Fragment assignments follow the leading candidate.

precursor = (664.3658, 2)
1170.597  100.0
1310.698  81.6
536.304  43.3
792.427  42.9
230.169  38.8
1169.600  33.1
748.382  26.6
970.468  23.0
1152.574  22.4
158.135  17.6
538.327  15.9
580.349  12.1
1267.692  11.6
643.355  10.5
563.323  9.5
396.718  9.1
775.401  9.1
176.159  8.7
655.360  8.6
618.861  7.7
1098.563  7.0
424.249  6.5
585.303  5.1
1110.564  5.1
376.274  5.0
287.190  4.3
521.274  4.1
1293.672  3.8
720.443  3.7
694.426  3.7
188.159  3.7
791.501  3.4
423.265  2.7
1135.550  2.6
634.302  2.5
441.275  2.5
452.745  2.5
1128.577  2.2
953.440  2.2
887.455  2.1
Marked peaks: 376.274 -> y1, 536.304 -> y2, 748.382 -> y4, 452.745 -> y5²⁺, 521.274 -> y6²⁺, 287.190 -> b1, 424.249 -> b2, 580.349 -> b3, 792.427 -> b5, 396.718 -> b5²⁺, 634.302 -> y3-NH3, 887.455 -> y5-NH3, 563.323 -> b3-NH3, 775.401 -> b5-NH3, 655.360 -> p-H2O²⁺, 230.169 -> intact tag
Interpretation: [+229.1629]-GHRPDC[+57.0215]K[+229.1629]
Match probability: 99%
Mods: a TMT 6/10/11-plex tag on the N-terminus, carbamidomethylation on C6 and a TMT 6/10/11-plex tag on K7
Theoretical neutral mass: 1326.7232 Da
Cleavages seen: 5 of 6
Neutral mass: 1326.717 Da
Stretches of unproven order: P4-D5

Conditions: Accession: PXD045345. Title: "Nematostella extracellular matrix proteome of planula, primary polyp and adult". The sample derives from Nematostella vectensis. Sample details: material: decellularized mesoglea (extracellular matrix). The protease here was trypsin. MS instrument: Q Exactive.